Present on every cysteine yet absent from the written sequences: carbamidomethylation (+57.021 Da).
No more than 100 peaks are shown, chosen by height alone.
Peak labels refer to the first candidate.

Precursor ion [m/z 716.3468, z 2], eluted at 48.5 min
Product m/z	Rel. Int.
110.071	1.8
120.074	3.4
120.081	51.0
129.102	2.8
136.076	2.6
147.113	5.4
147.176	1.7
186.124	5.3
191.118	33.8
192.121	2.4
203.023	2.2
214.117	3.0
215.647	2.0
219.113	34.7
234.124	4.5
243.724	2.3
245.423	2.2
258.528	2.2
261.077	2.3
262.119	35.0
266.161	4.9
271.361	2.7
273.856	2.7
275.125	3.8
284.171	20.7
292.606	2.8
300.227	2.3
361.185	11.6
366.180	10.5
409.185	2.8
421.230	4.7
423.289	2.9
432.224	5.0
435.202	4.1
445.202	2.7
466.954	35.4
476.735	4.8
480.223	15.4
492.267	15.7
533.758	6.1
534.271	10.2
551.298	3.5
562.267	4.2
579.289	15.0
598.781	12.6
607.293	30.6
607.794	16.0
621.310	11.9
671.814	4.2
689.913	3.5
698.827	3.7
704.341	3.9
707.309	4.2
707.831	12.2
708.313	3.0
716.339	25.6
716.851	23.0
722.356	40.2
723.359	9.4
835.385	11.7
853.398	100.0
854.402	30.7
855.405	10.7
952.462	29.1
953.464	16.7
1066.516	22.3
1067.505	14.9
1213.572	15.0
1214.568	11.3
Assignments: H immonium (110.071), F immonium (120.081), y1-H2O (129.102), y1 (147.113), int NV-CO (186.124), a2 (191.118), a2 13C (192.121), int NV (214.117), b2 (219.113), int FN-CO (234.124), int FN (262.119), y2-H2O (266.161), int HH (275.125), y2 (284.171), int FNV (361.185), b3 (366.180), int FFN (409.185), y3 (421.230), y8^2 (476.735), b4 (480.223), y4 (492.267), y9^2 (533.758), a5 (551.298), b5-NH3 (562.267), b5 (579.289), y10-NH3^2 (598.781), y10^2 (607.293), y10^2 13C (607.794), y5 (621.310), y11-H2O^2 (671.814), y6-H2O (704.341), precursor-NH3^2 (707.831), precursor^2 (716.339), y6 (722.356), y6 13C (723.359), y7-H2O (835.385), y7 (853.398), y7 13C (854.402), y7 13C2 (855.405), y8 (952.462), y8 13C (953.464), y9 (1066.516), y10 (1213.572), y10 13C (1214.568)
Candidate: AFFNVMTEAHHK (confidence 99%)
Chemical formula: C65H94N18O17S | Calculated monoisotopic mass: 1430.6765 Da | Precursor error: +1.8 ppm | Matched intensity: 83% | Bond coverage: 10 of 11 | Protein: Zinc finger protein 32 (ZNF32, P17041) | Protein positions: 21-32 | Protein's organism: Homo sapiens | Observed mass: 1430.679 Da | Order not fixed by the main ion series: A1-F2

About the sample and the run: Taxonomy: Homo sapiens. MS2 fragmentation method: HCD.